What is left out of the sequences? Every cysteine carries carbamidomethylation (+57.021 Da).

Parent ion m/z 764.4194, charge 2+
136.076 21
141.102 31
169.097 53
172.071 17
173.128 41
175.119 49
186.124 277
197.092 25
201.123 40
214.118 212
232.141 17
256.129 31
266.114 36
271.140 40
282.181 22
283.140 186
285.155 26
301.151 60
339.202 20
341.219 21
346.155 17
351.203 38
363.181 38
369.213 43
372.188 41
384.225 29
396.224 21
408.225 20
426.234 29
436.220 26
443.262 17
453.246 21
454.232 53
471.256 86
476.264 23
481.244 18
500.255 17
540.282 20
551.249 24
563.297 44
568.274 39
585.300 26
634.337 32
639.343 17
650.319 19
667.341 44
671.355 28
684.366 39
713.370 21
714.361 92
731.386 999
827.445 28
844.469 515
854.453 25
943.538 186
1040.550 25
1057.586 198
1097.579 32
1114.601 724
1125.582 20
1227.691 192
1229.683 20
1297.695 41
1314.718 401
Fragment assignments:
141.102 → PA-CO internal
169.097 → PA internal
172.071 → GN internal
173.128 → SL-CO internal
175.119 → y1
186.124 → a2
197.092 → b2-NH3
201.123 → SL internal
214.118 → b2
232.141 → y2
256.129 → PAS internal
271.140 → GNV internal
282.181 → IPA internal
283.140 → b3-H2O
285.155 → LGN internal
301.151 → b3
346.155 → y3-NH3
363.181 → y3
369.213 → IPAS internal
372.188 → SLGN internal
384.225 → LGNV internal
396.224 → b4-H2O
443.262 → a5
453.246 → b5-H2O
454.232 → b5-NH3
471.256 → b5
476.264 → y4
500.255 → PASIM internal
563.297 → y5
568.274 → b6-NH3
585.300 → b6
634.337 → y6
667.341 → b7-NH3
684.366 → b7
713.370 → y7-H2O
714.361 → y7-NH3
731.386 → y7
827.445 → y8-NH3
844.469 → y8
943.538 → y9
1040.550 → y10-NH3
1057.586 → y10
1097.579 → y11-NH3
1114.601 → y11
1227.691 → y12
1297.695 → y13-NH3
1314.718 → y13
Peptide matches:
  NVSLGNVIPASIMGR (prob. 99%)
Modifications: none
Molecular formula: C65H114N20O20S
Monoisotopic mass: 1526.8239 Da
Error: +0.2 ppm
Matched intensity: 93%
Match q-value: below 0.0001
Neutral mass: 1526.824 Da
Residues the ladder does not order: N1-V2

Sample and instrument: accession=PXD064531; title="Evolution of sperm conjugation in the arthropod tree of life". Sample details: organism: Cuerna striata; material: spermatostyles (pooled from several males); extract: SDS-PAGE gel slice, in-gel tryptic digest; fraction: gel slice 3. Proteins were digested with trypsin. The instrument used was Orbitrap Fusion Lumos.